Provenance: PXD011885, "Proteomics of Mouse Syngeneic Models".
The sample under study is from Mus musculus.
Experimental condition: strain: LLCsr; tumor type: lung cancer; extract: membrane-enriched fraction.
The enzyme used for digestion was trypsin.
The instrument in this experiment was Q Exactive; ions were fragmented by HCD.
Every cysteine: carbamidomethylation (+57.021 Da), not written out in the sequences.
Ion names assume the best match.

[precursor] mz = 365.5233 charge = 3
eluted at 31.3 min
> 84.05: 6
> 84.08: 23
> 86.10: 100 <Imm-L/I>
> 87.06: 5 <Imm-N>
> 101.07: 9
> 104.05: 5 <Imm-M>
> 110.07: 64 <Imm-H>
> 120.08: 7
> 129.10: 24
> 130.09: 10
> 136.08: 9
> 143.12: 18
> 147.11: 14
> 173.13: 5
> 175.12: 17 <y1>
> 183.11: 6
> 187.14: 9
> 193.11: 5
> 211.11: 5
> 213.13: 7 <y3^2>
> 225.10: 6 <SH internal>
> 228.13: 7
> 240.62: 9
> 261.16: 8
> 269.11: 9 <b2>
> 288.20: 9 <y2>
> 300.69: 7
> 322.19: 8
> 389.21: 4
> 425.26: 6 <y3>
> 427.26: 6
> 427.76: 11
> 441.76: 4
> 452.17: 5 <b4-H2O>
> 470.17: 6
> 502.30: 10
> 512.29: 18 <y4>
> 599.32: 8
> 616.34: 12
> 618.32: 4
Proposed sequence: HMNSLSHLR (confidence 99%)
PTMs: none
Mass error: +2.7 ppm
Backbone bonds with an ion: 5 of 8
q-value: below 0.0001
From protein: Inner nuclear membrane protein Man1 (Lemd3, Q9WU40)
Stretches of unproven order: H1-M2, N3-L5